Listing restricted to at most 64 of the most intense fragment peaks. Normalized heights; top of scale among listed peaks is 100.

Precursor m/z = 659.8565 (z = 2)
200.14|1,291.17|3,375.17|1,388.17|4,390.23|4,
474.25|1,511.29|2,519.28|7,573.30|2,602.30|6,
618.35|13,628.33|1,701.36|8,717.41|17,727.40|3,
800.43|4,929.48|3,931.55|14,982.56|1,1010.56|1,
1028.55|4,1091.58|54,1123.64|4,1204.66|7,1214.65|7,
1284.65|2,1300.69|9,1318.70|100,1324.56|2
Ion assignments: precursor 1318.70; y9 1091.58; y7 717.41; y8 931.55; y6 618.35; b5 701.36; y5 519.28; y10 1204.66; b4 602.30; b3 388.17; b6 800.43; y4 390.23; b8 1028.55; y3 291.17; b7 929.48; int. C[Carbamidomethyl]K[hydroxyisobutyryl]VV 573.30; a2 200.14; int. C[Carbamidomethyl]K[hydroxyisobutyryl] 375.17
Proposed sequence: NIC[Carbamidomethyl]K[hydroxyisobutyryl]VVEVGSK
Conf.: good
Formula: C56H99N15O19S | Monoisotopic mass: 1317.6962 Da | Share of listed intensity explained: 88% | Bond coverage: 8 of 10 | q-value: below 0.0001 | Protein match: Pyruvate kinase PKM (Pkm, P52480) | Residues the ladder does not order: G9-K11

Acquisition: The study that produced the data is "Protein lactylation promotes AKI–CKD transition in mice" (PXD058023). The sample material stems from Mus musculus. Protease used: trypsin. Spectrometer: timsTOF Pro. The software merged each recognised isotope cluster into one peak at charge 1.